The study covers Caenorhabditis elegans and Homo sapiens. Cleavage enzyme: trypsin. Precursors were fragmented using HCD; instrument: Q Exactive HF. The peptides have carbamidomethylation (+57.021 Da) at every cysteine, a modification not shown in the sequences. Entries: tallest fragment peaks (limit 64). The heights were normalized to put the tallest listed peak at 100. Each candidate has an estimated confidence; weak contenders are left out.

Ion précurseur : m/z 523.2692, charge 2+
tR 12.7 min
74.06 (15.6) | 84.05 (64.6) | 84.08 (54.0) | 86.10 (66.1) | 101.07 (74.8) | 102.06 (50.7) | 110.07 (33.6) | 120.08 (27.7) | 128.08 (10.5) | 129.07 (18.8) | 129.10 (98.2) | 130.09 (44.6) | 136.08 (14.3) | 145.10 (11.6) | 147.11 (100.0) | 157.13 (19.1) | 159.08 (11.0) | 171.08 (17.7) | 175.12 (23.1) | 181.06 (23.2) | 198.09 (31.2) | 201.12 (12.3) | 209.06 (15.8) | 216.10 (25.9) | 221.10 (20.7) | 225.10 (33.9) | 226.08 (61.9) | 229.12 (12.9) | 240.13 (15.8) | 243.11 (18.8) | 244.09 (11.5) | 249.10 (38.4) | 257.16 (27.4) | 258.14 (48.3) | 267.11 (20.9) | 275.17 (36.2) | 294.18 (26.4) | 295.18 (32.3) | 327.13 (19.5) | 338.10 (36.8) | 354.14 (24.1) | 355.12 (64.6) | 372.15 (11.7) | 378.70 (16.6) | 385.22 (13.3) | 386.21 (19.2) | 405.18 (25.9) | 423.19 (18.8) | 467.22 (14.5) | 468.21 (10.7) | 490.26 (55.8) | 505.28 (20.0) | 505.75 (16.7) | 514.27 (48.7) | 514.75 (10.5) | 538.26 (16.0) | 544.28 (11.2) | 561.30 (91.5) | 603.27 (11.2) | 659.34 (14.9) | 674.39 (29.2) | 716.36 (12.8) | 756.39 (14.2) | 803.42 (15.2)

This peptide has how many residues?
Residue count: 9.

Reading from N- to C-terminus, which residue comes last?
K, that is, lysine.

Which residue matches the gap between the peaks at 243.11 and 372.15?
The interval measures 129.04 and matches glutamate (E), residue mass 129.04.

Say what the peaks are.
  147.11 y1
  129.10 y1-H2O
  561.30 y5
  101.07 a1
  86.10 imm. L/I
  355.12 b3-NH3
  84.05 imm. E-H2O
  226.08 b2-NH3
  490.26 y4
  84.08 imm. K-NH3
  102.06 imm. E
  514.27 parent-H2O++
  258.14 y2-NH3
  130.09 y1-NH3
  275.17 y2
  225.10 b2-H2O
  198.09 int SQ-H2O
  674.39 y6
  257.16 y2-H2O
  216.10 int SQ
  354.14 b3-H2O
  386.21 y3-NH3
  243.11 b2
  538.26 b5-H2O
  803.42 y7
  467.22 b4-H2O
  385.22 y3-H2O
  372.15 b3
  244.09 int NE
  544.28 y5-NH3
  159.08 int AS
  468.21 b4-NH3
  514.75 parent-NH3++

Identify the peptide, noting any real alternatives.
QNELASQQK (0.99)

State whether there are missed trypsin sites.
There are none.

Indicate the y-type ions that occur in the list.
y1, y2, y4, y5, y6 and y7.

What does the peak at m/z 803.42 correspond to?
The peak at m/z 803.42 is the ion y7, which here means the last 7 residues (ELASQQK), charge 1+.